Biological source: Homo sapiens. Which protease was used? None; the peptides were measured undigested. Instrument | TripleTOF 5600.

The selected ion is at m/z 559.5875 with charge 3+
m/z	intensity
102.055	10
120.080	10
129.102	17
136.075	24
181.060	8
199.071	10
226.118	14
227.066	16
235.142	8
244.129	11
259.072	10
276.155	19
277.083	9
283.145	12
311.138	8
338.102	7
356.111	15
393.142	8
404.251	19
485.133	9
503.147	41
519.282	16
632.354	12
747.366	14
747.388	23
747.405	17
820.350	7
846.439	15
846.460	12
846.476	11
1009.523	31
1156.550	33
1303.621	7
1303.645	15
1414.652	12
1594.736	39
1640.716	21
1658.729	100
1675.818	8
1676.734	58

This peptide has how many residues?
13 residues long.

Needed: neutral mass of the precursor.
First m/z − 1.00728, then × 3: 1675.741 Da.

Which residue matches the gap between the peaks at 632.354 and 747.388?
The gap equals 115.034 and corresponds to aspartate (D), which has a residue mass of 115.027.

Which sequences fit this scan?
EDEM[Oxidation]FYVDLDKKE, confident, 99%

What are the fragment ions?
a1 102.055
immonium F 120.080
immonium Y 136.075
b2-H2O 227.066
internal DK 244.129
internal EM[Oxidation]-H2O 259.072
y2 276.155
internal EM[Oxidation] 277.083
internal FY-CO 283.145
internal FY 311.138
b3-H2O 356.111
y3 404.251
b4-H2O 503.147
y4 519.282
y5 632.354
y6 747.388
y7 846.460
y8 1009.523
y10 1303.621
y11-H2O 1414.652
parent 1676.734

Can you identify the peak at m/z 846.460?
The annotation at m/z 846.460 is y7, which stands for the last 7 residues (VDLDKKE), charge 1+.

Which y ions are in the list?
y2, y3, y4, y5, y6, y7, y8 and y10.